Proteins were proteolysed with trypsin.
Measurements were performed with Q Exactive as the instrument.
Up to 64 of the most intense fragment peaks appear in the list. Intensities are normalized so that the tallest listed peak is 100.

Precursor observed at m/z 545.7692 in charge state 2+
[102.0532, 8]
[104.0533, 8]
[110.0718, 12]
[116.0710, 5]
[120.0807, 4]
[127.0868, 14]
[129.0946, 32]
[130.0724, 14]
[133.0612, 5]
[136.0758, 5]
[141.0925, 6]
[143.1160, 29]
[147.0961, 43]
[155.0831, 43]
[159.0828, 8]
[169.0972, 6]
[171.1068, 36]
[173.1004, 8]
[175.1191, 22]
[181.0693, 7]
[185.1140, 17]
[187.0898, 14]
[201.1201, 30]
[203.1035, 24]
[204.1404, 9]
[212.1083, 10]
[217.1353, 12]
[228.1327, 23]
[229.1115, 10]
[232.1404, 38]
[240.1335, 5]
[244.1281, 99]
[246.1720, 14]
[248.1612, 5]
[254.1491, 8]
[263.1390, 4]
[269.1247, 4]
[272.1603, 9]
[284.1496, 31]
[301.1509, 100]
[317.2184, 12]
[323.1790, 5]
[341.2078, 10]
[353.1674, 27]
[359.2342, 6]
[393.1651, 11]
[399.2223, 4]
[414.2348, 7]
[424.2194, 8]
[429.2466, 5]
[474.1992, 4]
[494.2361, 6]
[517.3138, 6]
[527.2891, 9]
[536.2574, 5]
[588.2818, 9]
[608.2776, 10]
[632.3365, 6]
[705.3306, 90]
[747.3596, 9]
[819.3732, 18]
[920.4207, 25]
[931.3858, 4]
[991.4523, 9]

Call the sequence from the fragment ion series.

The precursor's neutral mass is 1089.524 Da, given m/z 545.7692 and charge 2+.

Reading the y ions from the C-terminus, with water plus a proton (19.018) as the start:
y1 175.1191: +156.1013 = R
y2 232.1404: +57.0213 = G
y4 494.2361: +262.0957 = possibly C(+45.99) + L/I, or D + F, or M + M
y5 608.2776: +114.0415 = N
y6 705.3306: +97.0530 = P
y7 819.3732: +114.0426 = N
y8 920.4207: +101.0475 = T
y9 991.4523: +71.0316 = A
Interval from the last y ion to the full peptide (MH+): 99.08 = V

Reading, N- to C-terminus: VATNPN<gap 262.0957>GR (unresolved stretches are given as masses).

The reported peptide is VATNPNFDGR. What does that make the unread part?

FD weighs 262.095, for the gap of 262.0957.
The peptide's calculated mass is 1089.520 Da.

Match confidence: secure, 99%
Peaks accounted for: 120.0807 immonium F, 143.1160 a2, 175.1191 y1, 232.1404 y2, 254.1491 b3-H2O, 272.1603 b3, 353.1674 y6²⁺, 474.1992 int(PNFD), 494.2361 y4, 608.2776 y5, 705.3306 y6, 819.3732 y7, 920.4207 y8, 991.4523 y9